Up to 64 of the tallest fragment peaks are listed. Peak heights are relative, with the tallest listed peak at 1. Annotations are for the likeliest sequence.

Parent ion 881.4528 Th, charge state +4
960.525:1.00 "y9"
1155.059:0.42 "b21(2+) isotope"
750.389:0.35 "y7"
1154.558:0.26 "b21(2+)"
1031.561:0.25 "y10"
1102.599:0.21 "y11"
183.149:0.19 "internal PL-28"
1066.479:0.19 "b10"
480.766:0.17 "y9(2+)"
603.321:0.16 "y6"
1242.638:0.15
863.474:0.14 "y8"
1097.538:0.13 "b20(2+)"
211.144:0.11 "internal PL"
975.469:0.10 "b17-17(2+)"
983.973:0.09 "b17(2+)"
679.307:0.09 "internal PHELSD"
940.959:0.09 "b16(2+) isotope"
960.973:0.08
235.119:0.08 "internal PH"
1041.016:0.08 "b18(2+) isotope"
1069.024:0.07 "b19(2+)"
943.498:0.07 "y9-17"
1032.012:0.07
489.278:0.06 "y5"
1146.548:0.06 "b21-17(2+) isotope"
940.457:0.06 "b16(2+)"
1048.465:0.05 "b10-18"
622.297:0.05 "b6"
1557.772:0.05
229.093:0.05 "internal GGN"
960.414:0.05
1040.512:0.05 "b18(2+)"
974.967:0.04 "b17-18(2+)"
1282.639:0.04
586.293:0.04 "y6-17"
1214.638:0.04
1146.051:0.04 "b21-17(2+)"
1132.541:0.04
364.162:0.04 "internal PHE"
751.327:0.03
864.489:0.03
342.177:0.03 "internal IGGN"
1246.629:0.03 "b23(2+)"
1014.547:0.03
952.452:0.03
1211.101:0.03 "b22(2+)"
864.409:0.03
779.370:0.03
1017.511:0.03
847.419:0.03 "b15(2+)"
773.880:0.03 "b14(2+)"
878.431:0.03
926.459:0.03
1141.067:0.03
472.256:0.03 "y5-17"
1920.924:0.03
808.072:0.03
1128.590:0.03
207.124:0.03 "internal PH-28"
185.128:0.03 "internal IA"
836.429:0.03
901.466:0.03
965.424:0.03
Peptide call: TASQPHELSDPLNRFWSIGGNIAAPIFNGGSLR [confident]
Chemical formula: C157H240N46O47 | Monoisotopic mass: 3521.7804 Da | Mass error: +0.5 ppm | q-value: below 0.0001 | Organism: Chlorobaculum tepidum | Order taken from the database: T1-H6, E7-D10, P11-R14, G29-R33

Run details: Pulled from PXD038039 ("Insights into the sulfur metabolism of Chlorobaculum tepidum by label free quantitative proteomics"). Source species: Chlorobaculum tepidum TLS. Sample details: material: whole cell lysate; time: 40 hours post incubation. Cleaved with trypsin. How were the ions fragmented? By HCD.